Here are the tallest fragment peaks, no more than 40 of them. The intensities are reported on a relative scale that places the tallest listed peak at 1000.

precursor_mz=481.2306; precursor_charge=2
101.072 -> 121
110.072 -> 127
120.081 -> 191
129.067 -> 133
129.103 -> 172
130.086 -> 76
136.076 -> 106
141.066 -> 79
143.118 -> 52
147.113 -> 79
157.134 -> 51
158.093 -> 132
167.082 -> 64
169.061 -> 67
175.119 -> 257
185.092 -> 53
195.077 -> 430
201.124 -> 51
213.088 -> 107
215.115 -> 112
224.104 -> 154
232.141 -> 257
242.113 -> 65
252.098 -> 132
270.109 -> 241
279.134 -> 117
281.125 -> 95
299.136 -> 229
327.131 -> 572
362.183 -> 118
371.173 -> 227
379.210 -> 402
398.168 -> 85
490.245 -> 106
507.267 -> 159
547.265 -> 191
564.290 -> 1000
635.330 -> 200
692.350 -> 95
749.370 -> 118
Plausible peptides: {"[Gln->pyro-Glu]-QTGGAGQFGR": 0.99}
PTMs: cyclisation to pyroglutamate on the N-terminus
Share of listed intensity explained: 78%
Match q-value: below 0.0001
Residues the ladder does not order: Q1-T2
Fragment ions: 101.072 = immonium Q, 120.081 = immonium F, 129.067 = int GA, 158.093 = y1-NH3, 175.119 = y1, 185.092 = a2, 195.077 = b2-H2O, 213.088 = b2, 215.115 = y2-NH3, 232.141 = y2, 242.113 = a3, 252.098 = b3-H2O, 270.109 = b3, 299.136 = a4, 327.131 = b4, 362.183 = y3-NH3, 379.210 = y3, 398.168 = b5, 490.245 = y4-NH3, 507.267 = y4, 547.265 = y5-NH3, 564.290 = y5, 635.330 = y6, 692.350 = y7, 749.370 = y8

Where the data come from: The sample: material: cell pellet. The enzyme used for digestion was trypsin. Instrument: Q Exactive.